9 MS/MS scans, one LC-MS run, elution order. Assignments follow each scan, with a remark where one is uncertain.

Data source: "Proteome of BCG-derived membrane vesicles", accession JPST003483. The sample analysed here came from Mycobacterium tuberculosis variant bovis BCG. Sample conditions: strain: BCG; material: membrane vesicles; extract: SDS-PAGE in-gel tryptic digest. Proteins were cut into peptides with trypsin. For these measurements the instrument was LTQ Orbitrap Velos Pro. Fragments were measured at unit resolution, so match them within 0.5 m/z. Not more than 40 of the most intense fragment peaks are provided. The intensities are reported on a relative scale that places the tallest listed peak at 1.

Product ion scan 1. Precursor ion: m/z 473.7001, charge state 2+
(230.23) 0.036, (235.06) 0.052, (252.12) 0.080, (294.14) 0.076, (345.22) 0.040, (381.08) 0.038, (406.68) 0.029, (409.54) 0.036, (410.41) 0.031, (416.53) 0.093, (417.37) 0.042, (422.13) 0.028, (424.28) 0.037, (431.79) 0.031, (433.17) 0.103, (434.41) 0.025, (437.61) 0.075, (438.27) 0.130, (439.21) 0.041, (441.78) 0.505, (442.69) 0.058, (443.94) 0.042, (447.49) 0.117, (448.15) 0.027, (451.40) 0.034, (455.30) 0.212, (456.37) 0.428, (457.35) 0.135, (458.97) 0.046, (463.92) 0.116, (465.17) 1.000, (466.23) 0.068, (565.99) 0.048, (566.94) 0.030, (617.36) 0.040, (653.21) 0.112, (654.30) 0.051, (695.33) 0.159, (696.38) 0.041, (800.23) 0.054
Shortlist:
* NHEEE[+14.0157]M[+15.9949]K (0.65)
* NHEE[+14.0157]EM[+15.9949]K (0.25)
Taxon: Homo sapiens
Annotation, assuming the first:
b2-NH3	235.06
b2	252.12
y2	294.14
b3	381.08
y6 2+	416.53
precursor-H2O 2+	465.17
b5	653.21
b5 M+1	654.30
y5	695.33
y5 M+1	696.38
b6	800.23

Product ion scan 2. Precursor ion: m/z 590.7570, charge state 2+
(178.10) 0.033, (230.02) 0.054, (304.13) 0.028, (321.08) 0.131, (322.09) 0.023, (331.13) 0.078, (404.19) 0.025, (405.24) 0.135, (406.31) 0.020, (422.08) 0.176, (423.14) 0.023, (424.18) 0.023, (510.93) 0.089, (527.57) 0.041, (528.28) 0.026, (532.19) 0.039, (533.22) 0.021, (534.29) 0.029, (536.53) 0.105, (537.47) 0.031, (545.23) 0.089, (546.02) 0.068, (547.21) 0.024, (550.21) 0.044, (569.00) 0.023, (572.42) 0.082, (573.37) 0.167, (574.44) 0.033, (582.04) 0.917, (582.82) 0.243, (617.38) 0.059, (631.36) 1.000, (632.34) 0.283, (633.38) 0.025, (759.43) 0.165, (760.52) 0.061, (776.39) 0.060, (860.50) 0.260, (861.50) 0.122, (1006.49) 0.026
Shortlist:
* C[+57.0215]C[+57.0215]TKPESE[+14.0157]R (0.85)
Modifications: carbamidomethylation on C1, carbamidomethylation on C2 and methylation on E8
Theoretical neutral mass: 1179.5012 Da
Backbone bonds with an ion: 7 of 8
Taxon: Bos taurus
Order not fixed by the main ion series: S7-E8
Annotation:
b2	321.08
b3-H2O	404.19
y3	405.24
y3 M+1	406.31
b3	422.08
b3 M+1	423.14
y8 2+	510.93
b4-H2O	532.19
y4	534.29
b4	550.21
precursor-H2O 2+	582.04
y5	631.36
y5 M+1	632.34
y6	759.43
y6 M+1	760.52
b6	776.39
y7	860.50
y7 M+1	861.50
b8	1006.49

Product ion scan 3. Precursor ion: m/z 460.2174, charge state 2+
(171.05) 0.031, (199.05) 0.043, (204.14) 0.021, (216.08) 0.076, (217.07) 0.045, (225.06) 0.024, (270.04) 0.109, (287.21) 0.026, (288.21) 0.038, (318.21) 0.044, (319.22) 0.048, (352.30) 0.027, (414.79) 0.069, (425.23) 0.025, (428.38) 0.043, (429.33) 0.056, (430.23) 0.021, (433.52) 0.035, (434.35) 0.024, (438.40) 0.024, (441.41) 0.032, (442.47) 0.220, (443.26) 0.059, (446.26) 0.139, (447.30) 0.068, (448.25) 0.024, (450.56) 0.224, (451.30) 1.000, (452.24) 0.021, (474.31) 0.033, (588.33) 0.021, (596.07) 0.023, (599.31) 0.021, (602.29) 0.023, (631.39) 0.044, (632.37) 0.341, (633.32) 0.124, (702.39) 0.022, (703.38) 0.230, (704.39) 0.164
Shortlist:
* N[+0.9840]TAWQNGK (0.95)
Modifications: deamidation on N1
Theoretical neutral mass: 918.4195 Da
Backbone bonds with an ion: 5 of 7
Taxon: Mycobacterium tuberculosis
Order not fixed by the main ion series: N1-T2, G7-K8
Annotation:
b2-H2O	199.05
y2	204.14
b3-H2O	270.04
b3	288.21
y3	318.21
y4-NH3	429.33
y4-NH3 M+1	430.23
y4	446.26
precursor-H2O 2+	451.30
b4	474.31
b5	602.29
y5	632.37
y5 M+1	633.32
y6	703.38

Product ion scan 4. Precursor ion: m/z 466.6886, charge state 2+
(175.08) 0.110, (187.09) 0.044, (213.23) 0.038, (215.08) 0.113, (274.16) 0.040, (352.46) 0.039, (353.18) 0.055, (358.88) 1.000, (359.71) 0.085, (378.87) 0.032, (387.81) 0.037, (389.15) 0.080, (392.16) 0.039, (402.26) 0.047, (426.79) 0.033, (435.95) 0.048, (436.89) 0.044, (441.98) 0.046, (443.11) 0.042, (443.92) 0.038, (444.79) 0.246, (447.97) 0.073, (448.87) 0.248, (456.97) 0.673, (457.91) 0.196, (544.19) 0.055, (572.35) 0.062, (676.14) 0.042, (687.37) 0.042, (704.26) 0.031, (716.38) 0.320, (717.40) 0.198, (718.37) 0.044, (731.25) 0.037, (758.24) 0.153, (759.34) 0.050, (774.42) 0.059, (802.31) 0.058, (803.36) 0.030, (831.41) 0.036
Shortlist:
* VEYVDVR and an iron(III) ion in place of three protons (+52.911 Da), position not fixed by the fragments (0.40)
Annotation:
y1	175.08
y2	274.16
b3	392.16
y3	441.98
y5	704.26
b6	758.24
b6 M+1	759.34

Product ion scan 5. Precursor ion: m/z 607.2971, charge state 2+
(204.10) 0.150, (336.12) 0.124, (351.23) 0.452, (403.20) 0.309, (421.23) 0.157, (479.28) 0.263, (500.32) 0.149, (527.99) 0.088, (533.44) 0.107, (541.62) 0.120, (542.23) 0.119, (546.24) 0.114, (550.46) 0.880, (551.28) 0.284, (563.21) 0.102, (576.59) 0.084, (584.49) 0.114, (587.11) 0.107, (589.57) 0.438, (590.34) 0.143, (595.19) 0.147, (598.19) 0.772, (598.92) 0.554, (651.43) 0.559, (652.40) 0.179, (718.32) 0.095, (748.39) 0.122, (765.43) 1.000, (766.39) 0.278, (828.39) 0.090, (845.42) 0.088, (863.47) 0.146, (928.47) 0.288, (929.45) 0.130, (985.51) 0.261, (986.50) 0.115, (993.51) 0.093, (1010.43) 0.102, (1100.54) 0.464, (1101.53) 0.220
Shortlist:
* LN[+0.9840]GYNTAQFGK (0.98)
Modifications: deamidation on N2
Theoretical neutral mass: 1212.5775 Da
Backbone bonds with an ion: 9 of 10
Taxon: Mycobacterium tuberculosis
Order not fixed by the main ion series: G10-K11
Annotation:
y2	204.10
y3	351.23
a4	421.23
y4	479.28
b5-NH3	546.24
y5	550.46
y5 M+1	551.28
b5	563.21
precursor-H2O 2+	598.19
y6	651.43
y6 M+1	652.40
b7-NH3	718.32
y7-NH3	748.39
y7	765.43
y7 M+1	766.39
b8-H2O	845.42
b8	863.47
y8	928.47
y8 M+1	929.45
y9	985.51
y9 M+1	986.50
b9-NH3	993.51
b9	1010.43
y10	1100.54
y10 M+1	1101.53

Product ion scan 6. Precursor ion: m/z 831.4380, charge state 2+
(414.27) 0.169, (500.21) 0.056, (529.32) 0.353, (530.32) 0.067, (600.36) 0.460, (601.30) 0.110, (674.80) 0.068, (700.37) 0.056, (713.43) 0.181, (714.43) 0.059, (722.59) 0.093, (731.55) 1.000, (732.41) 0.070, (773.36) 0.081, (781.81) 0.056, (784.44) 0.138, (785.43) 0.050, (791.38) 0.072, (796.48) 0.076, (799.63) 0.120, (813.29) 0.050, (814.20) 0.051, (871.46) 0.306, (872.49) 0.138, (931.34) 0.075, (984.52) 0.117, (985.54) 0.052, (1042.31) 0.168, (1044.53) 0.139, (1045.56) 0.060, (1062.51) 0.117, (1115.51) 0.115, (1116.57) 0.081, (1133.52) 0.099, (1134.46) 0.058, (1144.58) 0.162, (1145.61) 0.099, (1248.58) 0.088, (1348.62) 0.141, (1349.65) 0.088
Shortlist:
* TVLGM[+15.9949]C[+57.0215]LSAIAN[+0.9840]GPIK (0.99)
Modifications: oxidation on M5, carbamidomethylation on C6 and deamidation on N12
Theoretical neutral mass: 1660.8528 Da
Backbone bonds with an ion: 10 of 15
Taxon: Mycobacterium tuberculosis
Order not fixed by the main ion series: T1-V2, G4-M5, G13-K16
Annotation:
y4	414.27
b5-H2O	500.21
y5	529.32
y5 M+1	530.32
y6	600.36
y6 M+1	601.30
y13 2+	674.80
y7	713.43
y7 M+1	714.43
y14-H2O 2+	722.59
y14 2+	731.55
b7-H2O	773.36
y8	784.44
y8 M+1	785.43
b7	791.38
y9	871.46
y9 M+1	872.49
b9-H2O	931.34
y10	984.52
y10 M+1	985.54
b10-H2O	1044.53
b10-H2O M+1	1045.56
b10	1062.51
b11-H2O	1115.51
b11-H2O M+1	1116.57
b11	1133.52
b11 M+1	1134.46
y11	1144.58
y11 M+1	1145.61
b12	1248.58
y13	1348.62
y13 M+1	1349.65

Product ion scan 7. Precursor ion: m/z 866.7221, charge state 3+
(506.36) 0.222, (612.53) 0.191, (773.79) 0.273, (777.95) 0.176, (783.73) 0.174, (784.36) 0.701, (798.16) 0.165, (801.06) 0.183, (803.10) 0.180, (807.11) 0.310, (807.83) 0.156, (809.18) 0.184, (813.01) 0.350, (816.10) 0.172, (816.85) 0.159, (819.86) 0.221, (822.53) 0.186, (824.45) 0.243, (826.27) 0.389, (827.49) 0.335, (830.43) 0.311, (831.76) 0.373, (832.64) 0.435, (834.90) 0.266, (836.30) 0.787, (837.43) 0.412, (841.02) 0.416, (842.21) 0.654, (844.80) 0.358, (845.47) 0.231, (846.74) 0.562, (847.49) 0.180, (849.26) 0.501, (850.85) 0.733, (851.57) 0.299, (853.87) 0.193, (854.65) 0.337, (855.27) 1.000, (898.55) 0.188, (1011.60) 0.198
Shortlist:
* RITGSALQALLVDQESPQSDGESSG, carrying an iron(III) ion in place of three protons (+52.911 Da) at an undetermined site (0.40)
Annotation:
b10 2+	506.36
b12 2+	612.53
b16 2+	842.21
b9	898.55
b10	1011.60

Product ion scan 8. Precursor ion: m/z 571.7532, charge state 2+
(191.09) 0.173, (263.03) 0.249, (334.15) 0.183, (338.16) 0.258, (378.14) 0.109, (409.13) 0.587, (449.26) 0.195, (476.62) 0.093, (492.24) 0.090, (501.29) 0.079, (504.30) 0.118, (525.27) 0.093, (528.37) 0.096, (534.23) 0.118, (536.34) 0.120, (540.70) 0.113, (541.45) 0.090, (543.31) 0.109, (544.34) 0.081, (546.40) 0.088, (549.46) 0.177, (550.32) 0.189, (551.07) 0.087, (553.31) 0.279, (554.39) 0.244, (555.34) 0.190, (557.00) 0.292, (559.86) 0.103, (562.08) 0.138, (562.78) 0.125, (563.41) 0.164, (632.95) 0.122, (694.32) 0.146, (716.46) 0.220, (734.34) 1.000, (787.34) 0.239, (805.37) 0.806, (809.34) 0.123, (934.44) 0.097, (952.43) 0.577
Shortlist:
* SVFDDGLAFDG (0.99)
Modifications: none
Theoretical neutral mass: 1141.4928 Da
Backbone bonds with an ion: 5 of 10
Taxon: Mycobacterium tuberculosis
Order not fixed by the main ion series: S1-F3, D5-L7, D10-G11
Annotation:
y2	191.09
b3	334.15
y3	338.16
y4	409.13
b4	449.26
y5-H2O	504.30
precursor-H2O 2+	562.78
y7	694.32
b7	734.34
b8-H2O	787.34
b8	805.37
y8	809.34
b9-H2O	934.44
b9	952.43

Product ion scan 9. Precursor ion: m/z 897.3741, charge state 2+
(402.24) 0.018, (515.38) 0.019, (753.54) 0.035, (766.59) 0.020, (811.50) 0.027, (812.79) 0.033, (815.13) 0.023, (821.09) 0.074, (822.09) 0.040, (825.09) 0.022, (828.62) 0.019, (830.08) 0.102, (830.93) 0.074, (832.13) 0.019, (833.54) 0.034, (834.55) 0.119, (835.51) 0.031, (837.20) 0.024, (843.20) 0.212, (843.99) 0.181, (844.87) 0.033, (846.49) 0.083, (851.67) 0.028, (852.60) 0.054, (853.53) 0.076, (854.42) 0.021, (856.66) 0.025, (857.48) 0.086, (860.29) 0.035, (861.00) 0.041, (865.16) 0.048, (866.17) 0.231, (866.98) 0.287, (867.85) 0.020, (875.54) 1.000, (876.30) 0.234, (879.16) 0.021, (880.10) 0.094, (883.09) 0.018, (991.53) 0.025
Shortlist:
* M[+15.9949]PC[+57.0215]TEDYLSLILNR, carrying an iron(III) ion in place of three protons (+52.911 Da) at an undetermined site (0.40)
Annotation:
y3	402.24
y4	515.38
y7-NH3	811.50
y8	991.53